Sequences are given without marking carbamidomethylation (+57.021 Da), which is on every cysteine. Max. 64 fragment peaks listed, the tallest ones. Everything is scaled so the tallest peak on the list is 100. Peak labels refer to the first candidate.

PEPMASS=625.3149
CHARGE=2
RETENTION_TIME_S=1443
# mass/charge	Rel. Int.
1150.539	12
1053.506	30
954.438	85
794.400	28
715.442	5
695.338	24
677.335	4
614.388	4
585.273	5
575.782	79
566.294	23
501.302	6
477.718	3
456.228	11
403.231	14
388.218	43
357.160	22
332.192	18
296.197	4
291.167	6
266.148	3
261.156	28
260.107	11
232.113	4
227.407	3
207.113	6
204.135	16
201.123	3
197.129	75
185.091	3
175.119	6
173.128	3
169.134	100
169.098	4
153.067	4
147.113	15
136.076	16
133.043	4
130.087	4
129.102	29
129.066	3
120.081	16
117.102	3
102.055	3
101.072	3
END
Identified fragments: 101.072 -> internal AG-CO; 102.055 -> immonium E; 129.066 -> internal AG; 129.102 -> y1-H2O; 130.087 -> y1-NH3; 133.043 -> immonium C(cam); 136.076 -> immonium Y; 147.113 -> y1; 169.134 -> a2; 197.129 -> b2; 204.135 -> y2; 232.113 -> internal VC-CO; 260.107 -> internal VC; 261.156 -> y3; 296.197 -> b3; 332.192 -> y4; 357.160 -> internal PVC; 403.231 -> y5; 456.228 -> b4; 477.718 -> y9^2+; 566.294 -> y6; 575.782 -> y11^2+; 585.273 -> internal PVCVE; 695.338 -> y7; 794.400 -> y8; 954.438 -> y9; 1053.506 -> y10
Best hit: VPVCVEYAAGGK
Probability: 99%
Runners-up: n/a
PTMs: only the fixed ones; Elemental formula: C55H88N14O17S; Mass error: -1.6 ppm; Matched intensity: 83%; Backbone bonds with an ion: 11 of 11; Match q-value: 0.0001; Protein match: Aminopeptidase (MXAN_7158, Q1CWF2); Protein positions: 530-541; Measured neutral mass: 1248.615 Da

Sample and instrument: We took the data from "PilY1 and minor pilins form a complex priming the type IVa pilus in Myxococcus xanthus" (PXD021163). The sample originates from Myxococcus xanthus DK 1622. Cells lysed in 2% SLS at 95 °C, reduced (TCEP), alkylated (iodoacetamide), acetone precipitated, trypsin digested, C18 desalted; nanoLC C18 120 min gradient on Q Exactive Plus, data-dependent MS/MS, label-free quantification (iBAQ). Recorded for this sample: strain: DK1622 derivative. Proteolysis: trypsin.